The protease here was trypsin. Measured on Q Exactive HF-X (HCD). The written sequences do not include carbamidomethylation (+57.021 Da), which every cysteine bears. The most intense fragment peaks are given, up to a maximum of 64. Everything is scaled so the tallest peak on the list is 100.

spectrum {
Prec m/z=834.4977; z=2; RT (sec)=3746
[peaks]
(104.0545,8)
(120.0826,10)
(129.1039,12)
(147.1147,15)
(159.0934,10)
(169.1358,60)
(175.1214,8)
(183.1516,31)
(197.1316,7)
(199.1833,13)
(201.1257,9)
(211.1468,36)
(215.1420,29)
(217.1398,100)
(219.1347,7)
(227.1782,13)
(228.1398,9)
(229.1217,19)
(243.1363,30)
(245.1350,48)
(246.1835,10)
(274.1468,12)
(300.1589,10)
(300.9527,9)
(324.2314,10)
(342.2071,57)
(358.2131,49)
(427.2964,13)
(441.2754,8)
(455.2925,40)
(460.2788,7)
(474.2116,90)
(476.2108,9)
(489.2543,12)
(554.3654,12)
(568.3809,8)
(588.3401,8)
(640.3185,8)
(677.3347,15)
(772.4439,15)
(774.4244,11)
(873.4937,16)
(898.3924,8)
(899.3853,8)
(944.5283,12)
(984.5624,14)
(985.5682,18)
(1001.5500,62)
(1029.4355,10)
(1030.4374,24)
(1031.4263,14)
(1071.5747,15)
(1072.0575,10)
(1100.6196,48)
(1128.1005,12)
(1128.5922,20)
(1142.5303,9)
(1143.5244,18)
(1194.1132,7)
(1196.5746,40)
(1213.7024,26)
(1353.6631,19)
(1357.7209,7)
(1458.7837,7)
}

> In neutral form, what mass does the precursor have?
That works out to 1666.981 Da: (m/z − 1.00728) × 2.

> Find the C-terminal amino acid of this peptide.
Arginine, R.

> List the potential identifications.
IDLIIVGATGLNAIER
Confidence: 99%
Other contenders: n/a

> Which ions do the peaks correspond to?
1001.5500 is y10, 342.2071 is b3, 1100.6196 is y11, 455.2925 is b4, 1213.7024 is y12, 229.1217 is b2, 873.4937 is y8, 772.4439 is y7, 427.2964 is a4, 944.5283 is y9, 201.1257 is a2, 568.3809 is b5, 175.1214 is y1

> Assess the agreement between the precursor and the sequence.
The calculated m/z equals 834.4882; accordingly, the error equals +11.4 ppm.

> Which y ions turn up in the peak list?
y1, y7, y8, y9, y10, y11 and y12.

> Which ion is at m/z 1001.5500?
The ion y10 gives the peak at m/z 1001.5500; it corresponds to the last 10 residues (GATGLNAIER), charge 1+.

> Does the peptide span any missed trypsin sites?
No missed cleavages.